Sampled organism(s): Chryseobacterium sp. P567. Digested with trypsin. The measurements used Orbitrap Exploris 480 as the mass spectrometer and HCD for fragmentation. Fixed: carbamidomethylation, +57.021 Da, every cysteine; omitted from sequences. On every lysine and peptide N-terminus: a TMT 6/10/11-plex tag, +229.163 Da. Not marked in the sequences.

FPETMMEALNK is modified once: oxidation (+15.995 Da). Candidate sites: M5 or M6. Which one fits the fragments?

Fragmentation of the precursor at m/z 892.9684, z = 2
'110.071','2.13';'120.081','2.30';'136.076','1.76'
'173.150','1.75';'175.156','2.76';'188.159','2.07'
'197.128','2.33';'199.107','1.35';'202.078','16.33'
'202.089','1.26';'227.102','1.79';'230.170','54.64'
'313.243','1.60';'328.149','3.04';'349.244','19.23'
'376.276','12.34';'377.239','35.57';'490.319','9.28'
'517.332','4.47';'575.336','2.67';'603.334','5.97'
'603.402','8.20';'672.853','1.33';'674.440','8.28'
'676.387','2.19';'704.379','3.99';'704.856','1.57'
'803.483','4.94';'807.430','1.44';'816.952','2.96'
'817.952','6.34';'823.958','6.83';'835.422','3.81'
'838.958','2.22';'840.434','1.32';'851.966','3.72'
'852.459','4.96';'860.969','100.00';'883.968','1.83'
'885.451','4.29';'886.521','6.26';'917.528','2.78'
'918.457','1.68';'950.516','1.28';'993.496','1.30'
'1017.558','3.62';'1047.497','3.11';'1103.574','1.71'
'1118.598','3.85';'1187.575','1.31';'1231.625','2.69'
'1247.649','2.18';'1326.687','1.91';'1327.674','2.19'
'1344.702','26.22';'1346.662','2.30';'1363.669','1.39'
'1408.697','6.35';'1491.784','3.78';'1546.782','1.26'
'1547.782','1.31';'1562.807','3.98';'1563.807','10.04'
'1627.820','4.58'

The modification lies on M6, hence FPETMM[Oxidation]EALNK. ion(s): b5 at 835.422 and y6 at 950.516 | fits: M6 | does not fit: M5.

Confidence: 99%
Ion assignments:
| m/z | ion |
|---|---|
| 120.081 | immonium F |
| 230.170 | whole tag |
| 328.149 | int(PET) |
| 349.244 | a1 |
| 376.276 | y1 |
| 377.239 | b1 |
| 490.319 | y2 |
| 575.336 | a3 |
| 603.334 | b3 |
| 603.402 | y3 |
| 672.853 | y10-64(2+) |
| 674.440 | y4 |
| 676.387 | a4 |
| 704.379 | b4 |
| 704.856 | y10(2+) |
| 803.483 | y5 |
| 807.430 | a5 |
| 835.422 | b5 |
| 860.969 | parent-64(2+) |
| 883.968 | parent-18(2+) |
| 886.521 | y6-64 |
| 918.457 | b6-64 |
| 950.516 | y6 |
| 1017.558 | y7-64 |
| 1047.497 | b7-64 |
| 1231.625 | b9-64 |
| 1247.649 | y9-64 |
| 1344.702 | y10-64 |
| 1408.697 | y10 |